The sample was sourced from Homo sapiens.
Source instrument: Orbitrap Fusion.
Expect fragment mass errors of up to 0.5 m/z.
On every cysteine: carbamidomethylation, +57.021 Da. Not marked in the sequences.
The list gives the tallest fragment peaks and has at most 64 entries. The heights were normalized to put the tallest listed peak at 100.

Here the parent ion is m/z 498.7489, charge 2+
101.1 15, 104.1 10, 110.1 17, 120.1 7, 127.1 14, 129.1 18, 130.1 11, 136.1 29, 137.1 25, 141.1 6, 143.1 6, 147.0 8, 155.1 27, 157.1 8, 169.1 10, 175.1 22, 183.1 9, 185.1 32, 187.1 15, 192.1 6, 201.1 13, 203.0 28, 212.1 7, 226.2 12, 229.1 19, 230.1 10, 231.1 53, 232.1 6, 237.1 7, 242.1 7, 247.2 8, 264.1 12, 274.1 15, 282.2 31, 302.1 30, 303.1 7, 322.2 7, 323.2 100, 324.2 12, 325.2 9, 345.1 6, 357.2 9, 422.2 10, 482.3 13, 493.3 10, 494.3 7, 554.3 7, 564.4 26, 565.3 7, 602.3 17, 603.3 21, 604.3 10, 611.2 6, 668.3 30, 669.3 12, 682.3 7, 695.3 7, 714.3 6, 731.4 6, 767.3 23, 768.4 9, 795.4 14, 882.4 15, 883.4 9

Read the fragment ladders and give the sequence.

Since the precursor at m/z 498.7489 has charge 2+, its neutral mass is 995.483 Da.

y ions read from the C-terminal end; the starting point is water plus a proton (19.018):
y? 155.1: +136.1 = an unassigned stretch
y? 226.2: +71.1 = A
y? 323.2: +97.0 = P
y? 422.2: +99.0 = V
y? 493.3: +71.1 = A
y? 564.4: +71.1 = A
y? 695.3: +130.9 = M
MH+ - last y ion: 301.2 = a gap, perhaps D + W

We read the b series from the N-terminus, starting from a proton (1.007):
b2 231.1: +230.1 = a gap, perhaps D + D, or E + T, or M + V
b3 302.1: +71.0 = A

These steps get as far as (230.1 Da)AMAAVPA(136.1 Da), leaving the gaps open.

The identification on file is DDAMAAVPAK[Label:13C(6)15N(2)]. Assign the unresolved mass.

230.1 Da is DD, whose residues add up to 230.054.
136.1 Da is K[Label:13C(6)15N(2)], whose residues add up to 136.109.
Total: 995.484 Da calculated, 995.483 Da from the precursor.

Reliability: 0.99
Peak annotations: 323.2 y3 | 231.1 b2 | 302.1 b3 | 203.0 a2 | 155.1 y1 | 564.4 y6 | 274.1 a3 | 226.2 y2 | 422.2 y4 | 104.1 Imm-M | 493.3 y5 | 247.2 y5++ | 695.3 y7 | 565.3 y6 13C